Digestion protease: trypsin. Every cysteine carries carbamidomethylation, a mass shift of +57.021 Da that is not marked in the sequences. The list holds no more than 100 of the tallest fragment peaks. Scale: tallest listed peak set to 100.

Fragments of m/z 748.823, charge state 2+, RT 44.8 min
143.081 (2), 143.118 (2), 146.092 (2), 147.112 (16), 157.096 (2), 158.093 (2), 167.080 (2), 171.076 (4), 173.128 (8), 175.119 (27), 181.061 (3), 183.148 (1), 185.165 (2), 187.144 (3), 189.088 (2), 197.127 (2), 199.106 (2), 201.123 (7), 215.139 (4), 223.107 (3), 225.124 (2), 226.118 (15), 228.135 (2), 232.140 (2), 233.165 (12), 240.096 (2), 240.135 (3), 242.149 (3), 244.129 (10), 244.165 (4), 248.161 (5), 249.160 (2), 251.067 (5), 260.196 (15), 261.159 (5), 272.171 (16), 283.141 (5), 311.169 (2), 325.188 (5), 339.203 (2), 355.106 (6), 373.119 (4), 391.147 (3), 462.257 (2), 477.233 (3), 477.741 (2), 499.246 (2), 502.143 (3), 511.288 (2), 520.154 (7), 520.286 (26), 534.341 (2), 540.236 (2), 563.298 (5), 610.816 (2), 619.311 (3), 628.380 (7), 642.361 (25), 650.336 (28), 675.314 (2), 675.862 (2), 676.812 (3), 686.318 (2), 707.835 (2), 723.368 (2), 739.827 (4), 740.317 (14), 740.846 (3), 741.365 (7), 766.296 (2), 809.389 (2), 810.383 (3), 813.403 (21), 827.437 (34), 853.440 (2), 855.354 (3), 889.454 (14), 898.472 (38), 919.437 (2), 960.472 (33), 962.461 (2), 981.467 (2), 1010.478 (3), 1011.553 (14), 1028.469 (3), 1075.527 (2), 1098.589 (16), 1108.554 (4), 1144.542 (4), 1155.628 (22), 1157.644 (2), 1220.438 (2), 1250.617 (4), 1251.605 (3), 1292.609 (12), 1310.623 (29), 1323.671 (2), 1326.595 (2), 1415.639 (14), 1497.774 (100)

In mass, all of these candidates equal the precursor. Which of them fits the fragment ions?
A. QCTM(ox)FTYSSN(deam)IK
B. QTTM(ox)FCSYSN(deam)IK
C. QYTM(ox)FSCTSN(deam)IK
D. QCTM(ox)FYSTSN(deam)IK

Option D. How many b and y ions match? 5 for A, 3 for B, 4 for C and 7 for D.

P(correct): 98%
Labelled peaks:
y1	147.112
y2	260.196
y4	462.257
y5	563.298
y6	650.336
y7	813.403
y8	960.472
b3-NH3	373.119
b4-NH3	520.154
b10-NH3	1220.438
prec-H2O^2	739.827
prec-NH3^2	740.317